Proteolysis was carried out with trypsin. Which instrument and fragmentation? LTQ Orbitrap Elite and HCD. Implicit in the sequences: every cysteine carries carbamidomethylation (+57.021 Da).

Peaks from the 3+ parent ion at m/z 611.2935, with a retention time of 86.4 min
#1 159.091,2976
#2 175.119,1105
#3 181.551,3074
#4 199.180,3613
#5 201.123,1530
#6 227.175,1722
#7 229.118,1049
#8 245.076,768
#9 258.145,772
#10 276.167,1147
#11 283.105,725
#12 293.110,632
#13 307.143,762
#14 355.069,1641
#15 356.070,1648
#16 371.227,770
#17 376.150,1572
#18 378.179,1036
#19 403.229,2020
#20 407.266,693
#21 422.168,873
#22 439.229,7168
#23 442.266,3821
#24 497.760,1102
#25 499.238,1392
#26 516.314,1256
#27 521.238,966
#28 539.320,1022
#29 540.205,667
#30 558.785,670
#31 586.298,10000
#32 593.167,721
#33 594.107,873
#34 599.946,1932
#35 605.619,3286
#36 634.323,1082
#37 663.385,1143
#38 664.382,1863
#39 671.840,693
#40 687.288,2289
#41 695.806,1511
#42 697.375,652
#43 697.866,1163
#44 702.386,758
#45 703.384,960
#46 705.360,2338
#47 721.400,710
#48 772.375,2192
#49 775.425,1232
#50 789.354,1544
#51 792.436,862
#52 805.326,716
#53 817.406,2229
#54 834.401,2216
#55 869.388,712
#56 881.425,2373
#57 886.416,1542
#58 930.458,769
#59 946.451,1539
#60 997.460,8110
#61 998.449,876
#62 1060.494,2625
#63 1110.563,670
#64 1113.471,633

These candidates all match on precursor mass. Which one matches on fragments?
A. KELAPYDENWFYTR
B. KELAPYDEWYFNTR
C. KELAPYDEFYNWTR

A

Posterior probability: 99%
Explained peaks:
immonium W 159.091
y1 175.119
int(DE) 245.076
b2 258.145
y2 276.167
b3 371.227
int(PYD) 376.150
y5-NH3++ 378.179
y3 439.229
b4 442.266
b5 539.320
y4 586.298
precursor-NH3+++ 605.619
y10-NH3++ 687.288
y10++ 695.806
b6 702.386
y5 772.375
b7 817.406
y6-NH3 869.388
y6 886.416
b8 946.451
y7-H2O 997.460
b9 1060.494
y8-NH3 1113.471